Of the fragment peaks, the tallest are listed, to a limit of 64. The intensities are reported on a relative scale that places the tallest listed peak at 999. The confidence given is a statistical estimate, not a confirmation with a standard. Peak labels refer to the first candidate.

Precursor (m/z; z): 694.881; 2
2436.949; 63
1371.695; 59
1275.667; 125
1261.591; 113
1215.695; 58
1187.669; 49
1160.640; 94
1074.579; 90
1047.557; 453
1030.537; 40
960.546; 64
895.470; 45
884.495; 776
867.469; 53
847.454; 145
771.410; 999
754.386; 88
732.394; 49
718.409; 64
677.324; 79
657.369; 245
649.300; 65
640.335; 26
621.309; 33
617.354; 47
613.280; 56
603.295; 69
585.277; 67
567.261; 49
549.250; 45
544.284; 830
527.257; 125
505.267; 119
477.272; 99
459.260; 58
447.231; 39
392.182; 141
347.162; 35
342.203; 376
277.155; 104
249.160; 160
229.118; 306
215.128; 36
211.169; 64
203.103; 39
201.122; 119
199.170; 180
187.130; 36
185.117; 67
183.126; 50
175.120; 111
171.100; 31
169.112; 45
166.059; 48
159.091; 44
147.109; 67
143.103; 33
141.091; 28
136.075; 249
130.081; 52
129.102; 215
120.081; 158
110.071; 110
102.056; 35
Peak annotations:
* 136.075 = immonium Y
* 175.120 = y1
* 201.122 = a2
* 229.118 = b2
* 249.160 = int. LY-CO
* 277.155 = int. LY
* 342.203 = b3
* 392.182 = int. DLY
* 447.231 = y4
* 477.272 = a4
* 505.267 = b4
* 527.257 = y5-NH3
* 544.284 = y5
* 640.335 = y6-NH3
* 657.369 = y6
* 732.394 = b6
* 754.386 = y7-NH3
* 771.410 = y7
* 867.469 = y8-NH3
* 884.495 = y8
* 1030.537 = y9-NH3
* 1047.557 = y9
* 1160.640 = y10
* 1275.667 = y11
Best hit: IDLYINLPSANR
Certainty: almost certain, 99%
Close rivals: none
Elemental formula: C62H101N17O19
Monoisotopic mass: 1387.7460 Da
Intensity explained: 68%
Bonds covered: 9 of 11
Precursor neutral mass: 1387.747 Da
Order not fixed by the main ion series: S9-N11

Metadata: Proteolytic enzyme: trypsin.